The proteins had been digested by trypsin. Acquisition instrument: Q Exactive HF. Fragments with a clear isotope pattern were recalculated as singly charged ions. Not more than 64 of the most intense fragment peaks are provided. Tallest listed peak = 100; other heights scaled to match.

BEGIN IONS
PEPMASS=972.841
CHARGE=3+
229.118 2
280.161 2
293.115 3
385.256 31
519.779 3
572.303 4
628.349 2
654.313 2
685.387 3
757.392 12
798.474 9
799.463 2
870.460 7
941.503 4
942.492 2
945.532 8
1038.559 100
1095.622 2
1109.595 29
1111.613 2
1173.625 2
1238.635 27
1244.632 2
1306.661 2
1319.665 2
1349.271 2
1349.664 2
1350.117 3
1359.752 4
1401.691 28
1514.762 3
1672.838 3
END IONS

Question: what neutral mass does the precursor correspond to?
2915.501 Da, where the mass equals 3 times (m/z − 1.00728).

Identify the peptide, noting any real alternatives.
TGGKLDILFNNAGTLYEAPAIEQDPIR
Confidence in the match: 0.99

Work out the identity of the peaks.
y3+ 385.26
y5+ 628.35
y6+ 757.39
y7+ 870.46
y8+ 941.50
y9+ 1038.56
y9++ 519.78
y10+ 1109.60
y11+ 1238.64
y12+ 1401.69
y13+ 1514.76
y15+ 1672.84
b6+ 572.30
b7+ 685.39
b8+ 798.47
b9+ 945.53
b11+ 1173.63
b25-NH3++ 1306.66
internal-LD 229.12
internal-YE 293.12

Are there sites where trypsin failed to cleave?
1 left uncut: after K4.

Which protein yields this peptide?
Oxidoreductase (BJF96_g9794, A0AA44WD58), residues 76 to 102.

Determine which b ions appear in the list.
b6, b7, b8, b9 and b11.

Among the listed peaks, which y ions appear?
y3, y5, y6, y7, y8, y9, y10, y11, y12, y13 and y15.